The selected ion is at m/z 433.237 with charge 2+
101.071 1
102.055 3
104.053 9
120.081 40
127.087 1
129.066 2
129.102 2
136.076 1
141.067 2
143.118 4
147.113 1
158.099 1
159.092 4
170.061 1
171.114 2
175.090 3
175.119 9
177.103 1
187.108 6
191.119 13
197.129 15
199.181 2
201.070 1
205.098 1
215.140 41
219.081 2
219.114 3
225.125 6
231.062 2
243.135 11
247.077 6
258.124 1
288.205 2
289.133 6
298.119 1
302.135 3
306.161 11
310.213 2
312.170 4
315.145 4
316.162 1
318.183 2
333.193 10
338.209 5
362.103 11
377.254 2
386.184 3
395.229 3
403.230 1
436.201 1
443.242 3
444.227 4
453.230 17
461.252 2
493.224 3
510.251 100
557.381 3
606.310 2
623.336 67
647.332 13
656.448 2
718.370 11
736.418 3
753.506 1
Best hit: ELLGFMR
Confidence: 99%
Other possibilities: -
Modifications: none
Bond coverage: 6 of 6
Protein: Ribosomal protein uS12 methylthiotransferase RimO (rimO, Q726F7)
Measured neutral mass: 864.459 Da
Stretches of unproven order: none
Peak labels: 102.06 is a1 | 104.05 is M immonium | 120.08 is F immonium | 143.12 is int LG-CO | 171.11 is int LG | 175.12 is y1 | 177.10 is int GF-CO | 205.10 is int GF | 215.14 is a2 | 225.13 is b2-H2O | 243.14 is b2 | 289.13 is y2-NH3 | 306.16 is y2 | 312.17 is y5++ | 318.18 is int LGF | 338.21 is b3-H2O | 395.23 is b4-H2O | 436.20 is y3-NH3 | 453.23 is y3 | 493.22 is y4-NH3 | 510.25 is y4 | 606.31 is y5-NH3 | 623.34 is y5 | 736.42 is y6

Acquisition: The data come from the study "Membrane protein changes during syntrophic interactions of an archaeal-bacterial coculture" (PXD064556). Organisms in this study: Nitratidesulfovibrio vulgaris str. Hildenborough and Methanococcus maripaludis S2. Sample conditions: material: whole cells; medium: CCMA medium, anaerobic, 37 °C; time: stationary phase. The proteins had been digested by trypsin. Spectra were acquired by HCD fragmentation; the instrument was Orbitrap Exploris 480.